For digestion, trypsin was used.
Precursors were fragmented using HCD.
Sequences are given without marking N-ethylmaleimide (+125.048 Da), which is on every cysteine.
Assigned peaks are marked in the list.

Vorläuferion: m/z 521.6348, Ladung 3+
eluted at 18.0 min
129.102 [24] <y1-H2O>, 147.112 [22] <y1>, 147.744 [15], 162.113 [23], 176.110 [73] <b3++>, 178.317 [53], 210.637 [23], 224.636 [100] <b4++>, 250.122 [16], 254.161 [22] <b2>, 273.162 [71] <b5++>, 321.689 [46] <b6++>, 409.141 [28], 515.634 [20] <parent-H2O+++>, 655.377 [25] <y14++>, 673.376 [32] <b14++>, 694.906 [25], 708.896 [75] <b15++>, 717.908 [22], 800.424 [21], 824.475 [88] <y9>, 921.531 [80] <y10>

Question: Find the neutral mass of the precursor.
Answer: Result 1561.883 Da; calc: (m/z − 1.00728) × 3.

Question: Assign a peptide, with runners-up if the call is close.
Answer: {"RPPPPPPPGRPGAAAK": "confident, 99%"}

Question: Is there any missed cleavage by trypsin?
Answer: Missed sites: 0.

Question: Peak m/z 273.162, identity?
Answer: The ion b5++ accounts for m/z 273.162: the first 5 residues (RPPPP), charge 2+.